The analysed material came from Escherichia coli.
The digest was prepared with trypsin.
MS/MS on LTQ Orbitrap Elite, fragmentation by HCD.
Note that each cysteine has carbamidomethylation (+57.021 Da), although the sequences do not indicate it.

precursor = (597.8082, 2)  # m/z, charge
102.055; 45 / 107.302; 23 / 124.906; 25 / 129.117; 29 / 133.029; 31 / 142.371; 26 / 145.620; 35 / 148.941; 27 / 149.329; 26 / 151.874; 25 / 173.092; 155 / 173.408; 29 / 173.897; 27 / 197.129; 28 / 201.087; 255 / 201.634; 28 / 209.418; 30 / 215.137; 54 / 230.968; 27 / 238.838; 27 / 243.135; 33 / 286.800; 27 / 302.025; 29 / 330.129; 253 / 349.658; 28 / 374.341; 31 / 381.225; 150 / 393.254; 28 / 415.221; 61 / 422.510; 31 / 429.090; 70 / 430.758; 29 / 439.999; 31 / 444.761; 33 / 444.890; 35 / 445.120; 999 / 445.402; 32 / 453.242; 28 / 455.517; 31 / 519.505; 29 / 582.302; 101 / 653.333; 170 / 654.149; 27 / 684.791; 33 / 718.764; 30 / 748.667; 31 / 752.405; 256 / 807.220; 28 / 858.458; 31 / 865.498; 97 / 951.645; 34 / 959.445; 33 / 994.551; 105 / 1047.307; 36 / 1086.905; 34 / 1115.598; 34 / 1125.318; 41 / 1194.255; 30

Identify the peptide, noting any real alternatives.
AEEIVASNPEK(+8)
Confidence: 99%

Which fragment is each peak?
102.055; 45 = E immonium / 107.302; 23 = ? / 124.906; 25 = ? / 129.117; 29 = ? / 133.029; 31 = ? / 142.371; 26 = ? / 145.620; 35 = ? / 148.941; 27 = ? / 149.329; 26 = ? / 151.874; 25 = ? / 173.092; 155 = a2 / 173.408; 29 = ? / 173.897; 27 = ? / 197.129; 28 = ? / 201.087; 255 = b2 / 201.634; 28 = ? / 209.418; 30 = ? / 215.137; 54 = ? / 230.968; 27 = ? / 238.838; 27 = ? / 243.135; 33 = ? / 286.800; 27 = ? / 302.025; 29 = ? / 330.129; 253 = b3 / 349.658; 28 = ? / 374.341; 31 = ? / 381.225; 150 = y3 / 393.254; 28 = ? / 415.221; 61 = ? / 422.510; 31 = ? / 429.090; 70 = ? / 430.758; 29 = ? / 439.999; 31 = ? / 444.761; 33 = ? / 444.890; 35 = ? / 445.120; 999 = ? / 445.402; 32 = ? / 453.242; 28 = ? / 455.517; 31 = ? / 519.505; 29 = ? / 582.302; 101 = y5 / 653.333; 170 = y6 / 654.149; 27 = ? / 684.791; 33 = ? / 718.764; 30 = ? / 748.667; 31 = ? / 752.405; 256 = y7 / 807.220; 28 = ? / 858.458; 31 = ? / 865.498; 97 = y8 / 951.645; 34 = ? / 959.445; 33 = ? / 994.551; 105 = ? / 1047.307; 36 = ? / 1086.905; 34 = ? / 1115.598; 34 = ? / 1125.318; 41 = ? / 1194.255; 30 = ?

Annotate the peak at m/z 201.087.
What appears at m/z 201.087 is b2, namely the first 2 residues (AE), charge 1+.

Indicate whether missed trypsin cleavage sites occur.
No missed sites.